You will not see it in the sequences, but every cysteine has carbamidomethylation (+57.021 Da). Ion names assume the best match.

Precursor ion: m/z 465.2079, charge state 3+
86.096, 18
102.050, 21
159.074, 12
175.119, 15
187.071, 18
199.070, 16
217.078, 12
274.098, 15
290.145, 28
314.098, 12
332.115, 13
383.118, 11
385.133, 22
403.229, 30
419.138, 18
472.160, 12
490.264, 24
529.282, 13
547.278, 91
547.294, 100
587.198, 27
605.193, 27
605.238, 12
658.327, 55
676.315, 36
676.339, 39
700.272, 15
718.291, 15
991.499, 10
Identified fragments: 175.119 (y1); 290.145 (y2); 403.229 (y3); 490.264 (y4); 547.278 (y5); 676.315 (y6); 187.071 (b2); 718.291 (b7); 529.282 (y5-H2O); 658.327 (y6-H2O); 385.133 (b4-H2O); 472.160 (b5-H2O); 587.198 (b6-H2O); 700.272 (b7-H2O); 159.074 (a2); 419.138 (int SESD); 86.096 (L/I immonium)
Call: DASESDIEGSLDR - near certain
Molecular formula: C54H88N16O27 | Theoretical neutral mass: 1392.6005 Da | Precursor mass error: +1.0 ppm | Bond coverage: 7 of 12

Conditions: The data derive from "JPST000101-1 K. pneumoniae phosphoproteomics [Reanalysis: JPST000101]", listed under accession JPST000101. This sample is of Klebsiella pneumoniae origin. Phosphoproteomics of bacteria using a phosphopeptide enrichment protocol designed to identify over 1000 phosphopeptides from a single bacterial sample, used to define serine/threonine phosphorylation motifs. Sample details: extract: phosphopeptide enrichment. Enzyme used for proteolysis: trypsin. Instrument for these spectra: TripleTOF 5600.